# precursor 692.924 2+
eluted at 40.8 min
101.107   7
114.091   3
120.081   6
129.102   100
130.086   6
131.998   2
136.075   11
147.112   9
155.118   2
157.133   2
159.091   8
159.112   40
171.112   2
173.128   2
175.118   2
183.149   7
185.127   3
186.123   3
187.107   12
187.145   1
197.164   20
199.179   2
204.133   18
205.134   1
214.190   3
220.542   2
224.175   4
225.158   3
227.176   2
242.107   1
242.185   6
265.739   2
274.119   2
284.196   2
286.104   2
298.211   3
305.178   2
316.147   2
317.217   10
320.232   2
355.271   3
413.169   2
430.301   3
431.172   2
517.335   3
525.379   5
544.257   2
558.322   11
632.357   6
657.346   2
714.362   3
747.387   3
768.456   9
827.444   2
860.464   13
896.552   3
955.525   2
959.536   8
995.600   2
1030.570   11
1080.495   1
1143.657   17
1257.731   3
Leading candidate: KILAVLDN[+0.9840]SLIGK (prob. 0.99)
Elemental formula: C63H113N15O19; Calculated monoisotopic mass: 1383.8337 Da; Matched intensity: 60%; Bonds covered: 11 of 12; Measured neutral mass: 1383.833 Da
Annotated peaks:
129.102,y1-H2O
204.133,y2
1143.657,y11
860.464,y8
187.107,y2-NH3
1030.570,y10
317.217,y3
147.112,y1
959.536,y9
101.107,a1
130.086,y1-NH3
242.185,b2
632.357,y6
525.379,b5
224.175,b2-H2O
225.158,b2-NH3
430.301,y4
517.335,y5
355.271,b3
214.190,a2
747.387,y7
186.123,y2-H2O
298.211,int. ILA
316.147,int. N[+0.9840]SL
284.196,int. LAV

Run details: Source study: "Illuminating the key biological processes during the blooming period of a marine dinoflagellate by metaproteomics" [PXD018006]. Organism(s): Prorocentrum donghaiense. Conditions of this sample: material: cells (field phytoplankton); setting: coastal sea, dinoflagellate bloom area; extract: tryptic peptides, high-pH reversed-phase fraction. The digest was prepared with trypsin. Recorded with HCD fragmentation (instrument: Q Exactive HF).